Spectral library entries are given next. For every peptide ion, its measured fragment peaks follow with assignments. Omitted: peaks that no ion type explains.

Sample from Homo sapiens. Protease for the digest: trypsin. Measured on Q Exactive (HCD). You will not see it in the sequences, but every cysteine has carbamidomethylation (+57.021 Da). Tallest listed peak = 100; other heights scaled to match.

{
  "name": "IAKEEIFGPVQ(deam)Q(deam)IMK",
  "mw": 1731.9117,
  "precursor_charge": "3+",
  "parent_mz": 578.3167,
  "MZ": [129.103,130.086,147.113,157.134,185.129,278.155,296.197,326.172,358.162,372.179,391.240,423.227,455.216,520.284,571.313,649.324,684.397,748.394,845.441,902.467,1049.528],
  "intensity": [100,26,59,7,7,25,8,9,8,21,15,47,24,14,23,37,23,27,34,34,7],
  "ion": ["y1-H2O+","y1-NH3+","y1+","a2+","b2+","y2+","b3-NH3+","int PVQ(deam)","int VQ(deam)Q(deam)","int EEI","y3+","y7++","int PVQ(deam)Q(deam)","y4+","b5+","y5+","b6+","y6+","y7+","y8+","y9+"]
}
Certainty: 0.99

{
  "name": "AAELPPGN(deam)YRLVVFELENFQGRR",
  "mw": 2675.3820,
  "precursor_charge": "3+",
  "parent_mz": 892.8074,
  "MZ": [136.076,143.082,175.119,215.139,243.133,244.130,272.124,357.216,367.162,385.207,389.210,510.277,887.121,955.014,963.522,1021.034,1081.057,1089.557,1098.065,1137.584,1138.088,1146.597],
  "intensity": [38,59,49,14,9,10,100,8,38,11,11,12,5,20,46,9,5,14,10,15,33,39],
  "ion": ["imm(Y)","b2+","y1+","int EL-CO","int EL","a3+","b3+","a4+","int PPGN(deam)","b4+","y6++","y8++","precursor-NH3+++","y15-NH3++","y15++","y16++","b19++","y18-NH3++","y18++","y19-H2O++","y19-NH3++","y19++"]
}
Certainty: 0.98